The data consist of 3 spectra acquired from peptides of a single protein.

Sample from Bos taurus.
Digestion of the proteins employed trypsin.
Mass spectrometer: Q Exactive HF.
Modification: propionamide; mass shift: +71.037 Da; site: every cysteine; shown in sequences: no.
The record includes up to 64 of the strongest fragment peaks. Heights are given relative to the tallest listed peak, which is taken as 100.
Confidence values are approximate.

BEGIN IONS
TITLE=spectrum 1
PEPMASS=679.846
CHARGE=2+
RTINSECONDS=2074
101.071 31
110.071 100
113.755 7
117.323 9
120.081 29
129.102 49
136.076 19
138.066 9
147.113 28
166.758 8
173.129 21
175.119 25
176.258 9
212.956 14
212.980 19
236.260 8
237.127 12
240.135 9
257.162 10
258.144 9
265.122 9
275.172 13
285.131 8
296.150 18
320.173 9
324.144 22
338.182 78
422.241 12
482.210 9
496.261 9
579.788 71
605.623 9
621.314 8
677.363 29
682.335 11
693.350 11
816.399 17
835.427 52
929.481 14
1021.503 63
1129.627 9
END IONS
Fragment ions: 147.113 (y(1) +K) | 275.172 (y(2) +Q) | 422.241 (y(3) +F) | 677.363 (y(6) +PSA) | 835.427 (y(8) +GT) | 1021.503 (y(9) +W) | 579.788 (y(10)^2+ +H) | 338.182 (b(3) +TVH) | 682.335 (b(6) +WGT) | 129.102 (y(1)-H2O) | 257.162 (y(2)-H2O) | 258.144 (y(2)-NH3) | 320.173 (b(3)-H2O) | 173.129 (a(2)) | 296.150 (internal-HW-CO) | 324.144 (internal-HW) | 101.071 (imm(Q)) | 110.071 (imm(H)) | 120.081 (imm(F))
Potential peptides:
#1 TVHWGTPSAFQK [0.99]

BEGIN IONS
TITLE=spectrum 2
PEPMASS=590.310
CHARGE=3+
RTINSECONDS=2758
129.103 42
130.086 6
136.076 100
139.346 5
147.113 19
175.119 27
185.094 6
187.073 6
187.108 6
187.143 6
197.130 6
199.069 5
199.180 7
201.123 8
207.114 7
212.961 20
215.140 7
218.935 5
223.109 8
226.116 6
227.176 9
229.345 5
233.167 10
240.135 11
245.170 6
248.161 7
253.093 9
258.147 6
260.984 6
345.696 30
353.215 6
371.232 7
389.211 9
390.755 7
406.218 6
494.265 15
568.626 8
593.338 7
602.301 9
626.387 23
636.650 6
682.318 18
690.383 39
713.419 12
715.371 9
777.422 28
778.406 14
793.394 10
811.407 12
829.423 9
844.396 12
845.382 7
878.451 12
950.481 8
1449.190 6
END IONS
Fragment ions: 147.113 (y(1) +K) | 248.161 (y(2) +T) | 494.265 (y(4) +M[+15.9949]V) | 593.338 (y(5) +V) | 690.383 (y(6) +P) | 345.696 (y(6)^2+) | 777.422 (y(7) +S) | 389.211 (y(7)^2+) | 258.147 (b(2) +EK) | 371.232 (b(3) +L) | 829.423 (b(7)) | 129.103 (y(1)-H2O) | 130.086 (y(1)-NH3) | 626.387 (y(6)-CH4SO) | 713.419 (y(7)-CH4SO) | 240.135 (b(2)-H2O) | 353.215 (b(3)-H2O) | 811.407 (b(7)-H2O) | 406.218 (b(7)-H2O^2+) | 185.094 (internal-SP) | 197.130 (internal-PV) | 199.180 (internal-LL-CO) | 201.123 (internal-VT) | 227.176 (internal-LL) | 136.076 (imm(Y))
Potential peptides:
#1 EKLLEDTYSPVM[+15.9949]VTK [0.90]

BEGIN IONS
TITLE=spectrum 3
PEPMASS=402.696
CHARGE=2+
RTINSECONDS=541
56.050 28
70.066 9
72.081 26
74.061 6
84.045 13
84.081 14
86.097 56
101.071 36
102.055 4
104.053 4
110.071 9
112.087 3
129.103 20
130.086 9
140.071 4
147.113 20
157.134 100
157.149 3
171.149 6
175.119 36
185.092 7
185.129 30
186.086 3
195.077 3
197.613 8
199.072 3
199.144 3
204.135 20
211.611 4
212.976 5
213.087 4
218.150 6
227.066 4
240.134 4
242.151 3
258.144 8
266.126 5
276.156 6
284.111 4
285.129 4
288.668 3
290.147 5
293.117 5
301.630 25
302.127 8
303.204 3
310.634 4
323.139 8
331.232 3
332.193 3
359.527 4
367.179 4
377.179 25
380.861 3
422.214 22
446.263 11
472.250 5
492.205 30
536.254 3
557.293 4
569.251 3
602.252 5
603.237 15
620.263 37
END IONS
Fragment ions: 175.119 (y(1) +R) | 290.147 (y(2) +D) | 377.179 (y(3) +S) | 492.205 (y(4) +D) | 620.263 (y(5) +Q) | 310.634 (y(5)^2+) | 367.179 (y(6)^2+ +L) | 185.129 (b(2) +AL) | 602.252 (y(5)-H2O) | 603.237 (y(5)-NH3) | 301.630 (y(5)-H2O^2+) | 157.134 (a(2)) | 242.151 (internal-LQ) | 84.045 (imm(Q-NH3)) | 86.097 (imm(L/I)) | 101.071 (imm(Q)) | 112.087 (imm(R-NH3))
Potential peptides:
#1 ALQDSDR [0.99]

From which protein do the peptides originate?
Xaa-Pro aminopeptidase 2 (XPNPEP2, E1B735).

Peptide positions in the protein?
ALQDSDR (171-177), EKLLEDTYSPVMVTK (339-353), TVHWGTPSAFQK (464-475).

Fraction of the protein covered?
Coverage 5% (34/673 residues).